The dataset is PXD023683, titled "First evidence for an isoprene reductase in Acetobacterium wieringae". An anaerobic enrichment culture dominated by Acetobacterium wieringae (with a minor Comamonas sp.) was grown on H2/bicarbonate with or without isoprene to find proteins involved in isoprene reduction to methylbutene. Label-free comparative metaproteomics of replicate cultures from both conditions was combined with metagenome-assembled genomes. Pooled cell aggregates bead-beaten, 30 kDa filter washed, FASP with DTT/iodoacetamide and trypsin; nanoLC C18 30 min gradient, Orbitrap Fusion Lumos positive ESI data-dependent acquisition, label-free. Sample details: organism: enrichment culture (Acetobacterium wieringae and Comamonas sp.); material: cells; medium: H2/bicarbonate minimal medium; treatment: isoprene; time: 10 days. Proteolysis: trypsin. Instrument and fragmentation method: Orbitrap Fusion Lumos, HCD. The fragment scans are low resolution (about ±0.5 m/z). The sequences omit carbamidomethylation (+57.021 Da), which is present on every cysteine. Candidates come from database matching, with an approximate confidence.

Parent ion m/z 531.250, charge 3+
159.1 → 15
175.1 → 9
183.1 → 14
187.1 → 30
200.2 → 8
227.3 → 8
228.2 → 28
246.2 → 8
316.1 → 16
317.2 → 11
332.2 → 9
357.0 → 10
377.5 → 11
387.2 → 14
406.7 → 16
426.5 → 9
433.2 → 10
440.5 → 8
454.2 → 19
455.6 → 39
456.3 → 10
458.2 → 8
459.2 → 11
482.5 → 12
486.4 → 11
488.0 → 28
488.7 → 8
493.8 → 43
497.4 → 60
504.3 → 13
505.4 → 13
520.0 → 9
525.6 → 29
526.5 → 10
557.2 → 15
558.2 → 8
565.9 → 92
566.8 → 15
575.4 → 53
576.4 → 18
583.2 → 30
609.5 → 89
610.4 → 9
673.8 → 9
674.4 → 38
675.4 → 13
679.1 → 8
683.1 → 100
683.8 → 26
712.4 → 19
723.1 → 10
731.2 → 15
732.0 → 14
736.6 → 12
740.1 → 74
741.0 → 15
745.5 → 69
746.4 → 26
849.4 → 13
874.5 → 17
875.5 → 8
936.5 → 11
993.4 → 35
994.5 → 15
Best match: LNFSHGSHEEHAAR
Confidence in the match: 99%
Formula: C67H98N24O22
Cleavages seen: 13 of 13
Annotation:
159.1 → 15 (y3 2+)
175.1 → 9 (y1)
183.1 → 14 (n/a)
187.1 → 30 (n/a)
200.2 → 8 (a2)
227.3 → 8 (n/a)
228.2 → 28 (b2 or y2-H2O)
246.2 → 8 (y2)
316.1 → 16 (n/a)
317.2 → 11 (y3)
332.2 → 9 (n/a)
357.0 → 10 (n/a)
377.5 → 11 (n/a)
387.2 → 14 (n/a)
406.7 → 16 (n/a)
426.5 → 9 (n/a)
433.2 → 10 (n/a)
440.5 → 8 (n/a)
454.2 → 19 (y4)
455.6 → 39 (y12 3+)
456.3 → 10 (n/a)
458.2 → 8 (n/a)
459.2 → 11 (n/a)
482.5 → 12 (n/a)
486.4 → 11 (n/a)
488.0 → 28 (n/a)
488.7 → 8 (n/a)
493.8 → 43 (y13 3+)
497.4 → 60 (y9 2+)
504.3 → 13 (n/a)
505.4 → 13 (b9 2+)
520.0 → 9 (n/a)
525.6 → 29 (n/a)
526.5 → 10 (n/a)
557.2 → 15 (n/a)
558.2 → 8 (n/a)
565.9 → 92 (y10 2+)
566.8 → 15 (n/a)
575.4 → 53 (n/a)
576.4 → 18 (n/a)
583.2 → 30 (y5)
609.5 → 89 (y11 2+)
610.4 → 9 (n/a)
673.8 → 9 (b12 2+ or y12-H2O 2+)
674.4 → 38 (n/a)
675.4 → 13 (n/a)
679.1 → 8 (n/a)
683.1 → 100 (y12 2+)
683.8 → 26 (n/a)
712.4 → 19 (y6)
723.1 → 10 (n/a)
731.2 → 15 (n/a)
732.0 → 14 (n/a)
736.6 → 12 (n/a)
740.1 → 74 (y13 2+)
741.0 → 15 (n/a)
745.5 → 69 (n/a)
746.4 → 26 (n/a)
849.4 → 13 (y7)
874.5 → 17 (n/a)
875.5 → 8 (n/a)
936.5 → 11 (y8)
993.4 → 35 (y9)
994.5 → 15 (y9 13C)